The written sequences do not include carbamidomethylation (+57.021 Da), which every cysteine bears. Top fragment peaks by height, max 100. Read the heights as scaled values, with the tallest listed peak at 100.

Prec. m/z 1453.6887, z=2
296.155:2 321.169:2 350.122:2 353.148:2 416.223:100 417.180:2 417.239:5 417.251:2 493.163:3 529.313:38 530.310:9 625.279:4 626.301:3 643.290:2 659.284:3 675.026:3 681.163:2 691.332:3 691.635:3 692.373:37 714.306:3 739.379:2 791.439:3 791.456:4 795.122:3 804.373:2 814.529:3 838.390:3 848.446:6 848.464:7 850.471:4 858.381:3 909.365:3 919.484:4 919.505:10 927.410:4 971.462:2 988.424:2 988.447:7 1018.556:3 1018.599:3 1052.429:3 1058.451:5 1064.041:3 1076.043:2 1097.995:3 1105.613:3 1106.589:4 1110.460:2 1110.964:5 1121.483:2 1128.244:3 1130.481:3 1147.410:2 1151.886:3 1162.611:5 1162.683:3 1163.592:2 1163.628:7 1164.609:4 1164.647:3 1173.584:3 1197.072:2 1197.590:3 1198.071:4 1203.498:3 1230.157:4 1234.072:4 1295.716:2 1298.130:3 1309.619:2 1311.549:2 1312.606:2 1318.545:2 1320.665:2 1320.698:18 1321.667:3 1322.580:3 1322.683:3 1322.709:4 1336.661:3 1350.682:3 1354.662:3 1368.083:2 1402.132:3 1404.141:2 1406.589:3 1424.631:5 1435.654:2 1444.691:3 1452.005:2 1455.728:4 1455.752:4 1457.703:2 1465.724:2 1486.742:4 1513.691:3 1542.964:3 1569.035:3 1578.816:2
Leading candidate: EALEAESAWCYLYGTGSVAGVYLPGSR
ID confidence: 90%
Other possibilities: none close
Calculated monoisotopic mass: 2905.3593 Da; Matched intensity: 48%; Bond coverage: 12 of 26; From protein: Plectin (PLEC, Q15149); Residues: 3812-3838; Protein's organism: Homo sapiens; Residues the ladder does not order: E1-A5, S7-Y13, G14-T15, P24-R27
Explained peaks: b3-18 = 296.16 | y4 = 416.22 | y5 = 529.31 | b6-18 = 625.28 | b6 = 643.29 | y6 = 692.37 | y7 = 791.44 | y8 = 848.46 | y9 = 919.51 | y10 = 1018.56 | y11 = 1105.61 | y12 = 1162.61 | y22^2 = 1197.07 | y14 = 1320.70 | precursor-18^2 = 1444.69 | y15-18 = 1465.72 | y16-18 = 1578.82

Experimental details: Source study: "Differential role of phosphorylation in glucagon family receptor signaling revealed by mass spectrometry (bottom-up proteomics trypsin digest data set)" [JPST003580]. The origin of the sample is Homo sapiens. Sample conditions: strain: FreeStyle 293-F; material: cells; treatment: biotinylated GCGR antagonist; dose: 1 µM; time: 10 min. Protease for the digest: trypsin.